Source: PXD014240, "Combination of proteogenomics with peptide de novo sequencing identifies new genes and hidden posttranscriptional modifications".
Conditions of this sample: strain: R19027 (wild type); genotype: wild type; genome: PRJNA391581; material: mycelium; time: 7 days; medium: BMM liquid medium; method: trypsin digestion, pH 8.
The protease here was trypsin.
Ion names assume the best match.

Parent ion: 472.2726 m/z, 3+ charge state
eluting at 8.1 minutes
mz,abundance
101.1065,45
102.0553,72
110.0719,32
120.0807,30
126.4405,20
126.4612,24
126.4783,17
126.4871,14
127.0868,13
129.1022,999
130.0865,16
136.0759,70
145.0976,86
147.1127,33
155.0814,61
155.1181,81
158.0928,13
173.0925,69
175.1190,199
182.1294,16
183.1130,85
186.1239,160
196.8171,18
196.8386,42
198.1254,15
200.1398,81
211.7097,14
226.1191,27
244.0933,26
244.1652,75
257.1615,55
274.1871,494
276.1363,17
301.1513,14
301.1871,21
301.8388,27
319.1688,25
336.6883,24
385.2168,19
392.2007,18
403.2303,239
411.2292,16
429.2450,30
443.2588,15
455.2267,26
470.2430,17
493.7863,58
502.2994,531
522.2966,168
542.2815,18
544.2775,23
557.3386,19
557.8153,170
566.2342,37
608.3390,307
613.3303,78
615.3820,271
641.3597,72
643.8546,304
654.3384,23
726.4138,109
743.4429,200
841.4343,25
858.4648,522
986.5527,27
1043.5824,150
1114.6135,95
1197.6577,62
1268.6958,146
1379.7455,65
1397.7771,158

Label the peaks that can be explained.
175.1190 → y1 +R
274.1871 → y2 +V
403.2303 → y3 +E
502.2994 → y4 +V
615.3820 → y5 +L
743.4429 → y6 +Q
858.4648 → y7 +D
986.5527 → y8 +K
493.7863 → y8++
1043.5824 → y9 +G
522.2966 → y9++
1114.6135 → y10 +A
557.8153 → y10++
608.3390 → y11++ +T
643.8546 → y12++ +A
200.1398 → b2 +KA
301.1871 → b3 +T
429.2450 → b5 +AG
557.3386 → b6 +K
336.6883 → b7++ +D
158.0928 → y1-NH3
257.1615 → y2-NH3
385.2168 → y3-H2O
726.4138 → y6-NH3
841.4343 → y7-NH3
1197.6577 → y11-H2O
1268.6958 → y12-H2O
182.1294 → b2-H2O
183.1130 → b2-NH3
411.2292 → b5-H2O
392.2007 → b8-NH3++
101.1065 → a1
145.0976 → internal AT-CO
155.0814 → internal AT-H2O
173.0925 → internal AT
186.1239 → internal GK
244.0933 → internal DQ
301.1513 → internal GKD
102.0553 → imm. E

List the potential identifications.
KATAGKDQLVEVR [0.99]